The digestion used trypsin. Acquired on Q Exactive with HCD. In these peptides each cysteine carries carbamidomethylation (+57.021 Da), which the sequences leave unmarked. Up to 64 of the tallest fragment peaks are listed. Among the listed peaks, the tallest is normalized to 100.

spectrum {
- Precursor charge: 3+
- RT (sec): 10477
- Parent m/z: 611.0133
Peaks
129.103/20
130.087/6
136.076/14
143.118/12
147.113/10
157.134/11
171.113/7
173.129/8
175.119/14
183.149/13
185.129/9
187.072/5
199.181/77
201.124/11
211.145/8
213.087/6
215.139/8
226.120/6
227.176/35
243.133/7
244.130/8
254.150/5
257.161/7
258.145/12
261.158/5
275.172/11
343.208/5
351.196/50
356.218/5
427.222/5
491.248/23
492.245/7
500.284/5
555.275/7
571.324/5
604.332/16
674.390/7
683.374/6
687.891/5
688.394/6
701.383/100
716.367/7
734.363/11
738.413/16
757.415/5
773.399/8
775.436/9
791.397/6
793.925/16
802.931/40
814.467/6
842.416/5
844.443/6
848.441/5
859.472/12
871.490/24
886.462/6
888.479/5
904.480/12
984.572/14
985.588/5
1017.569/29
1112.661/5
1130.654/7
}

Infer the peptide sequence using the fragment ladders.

The precursor has m/z 611.0133 and charge 3+, which gives a neutral mass of 1830.018 Da.

Reading from the C-terminal end, the y series starts at water plus a proton (19.018):
y1 147.113: +128.095 = K
y2 275.172: +128.059 = Q
y4 491.248: +216.076 = a gap, perhaps D + T, or E + S
y6 701.383: +210.135 = a gap, perhaps L/I + P
y7 814.467: +113.084 = L/I
y8 871.490: +57.023 = G
y9 984.572: +113.082 = L/I
y10 1112.661: +128.089 = K
MH+ minus the last y ion: 718.36 = a gap that this step does not resolve

We read the b series from the N-terminus, starting from a proton (1.007):
b2 227.176: +226.169 = tentatively L/I + L/I
b3 356.218: +129.042 = E
b5 604.332: +248.114 = a gap, perhaps F + T
b ion 1017.569: +413.237 = a gap that this step does not resolve
b ion 1130.654: +113.085 = L/I

Between the cleavages of b 604.332 and y 1112.661, by the precursor mass: 115.04 = D

These steps get as far as [gap 226.169]E[gap 248.114]DKLGL[gap 210.135][gap 216.076]QK, leaving the gaps open. Each L may be isoleucine.

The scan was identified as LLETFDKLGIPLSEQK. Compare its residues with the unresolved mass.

226.169 = LL (calculated 226.168)
248.114 = TF (calculated 248.116)
210.135 = PL (calculated 210.137)
216.076 = SE (calculated 216.075)
Its calculated mass is 1830.014 Da, and the precursor gives 1830.018.

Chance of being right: 0.99
Ions assigned: 129.103 y1-18, 130.087 y1-17, 143.118 int(LG-28), 147.113 y1, 171.113 int(LG), 173.129 int(LS-28), 183.149 int(IP-28), 199.181 a2, 201.124 int(LS), 211.145 int(IP), 215.139 int(LE-28), 227.176 b2, 243.133 int(LE), 244.130 int(DK), 257.161 y2-18, 258.145 y2-17, 275.172 y2, 351.196 y6(2+), 356.218 b3, 427.222 int(PLSE), 491.248 y4, 492.245 int(TFDK), 500.284 b9-18(2+), 555.275 int(PLSEQ), 604.332 b5, 683.374 y6-18, 687.891 y12(2+), 688.394 y12(2+) 13C, 701.383 y6, 738.413 y13(2+), 793.925 y14-18(2+), 802.931 y14(2+), 814.467 y7, 859.472 y15(2+), 871.490 y8, 984.572 y9, 1017.569 b9, 1112.661 y10, 1130.654 b10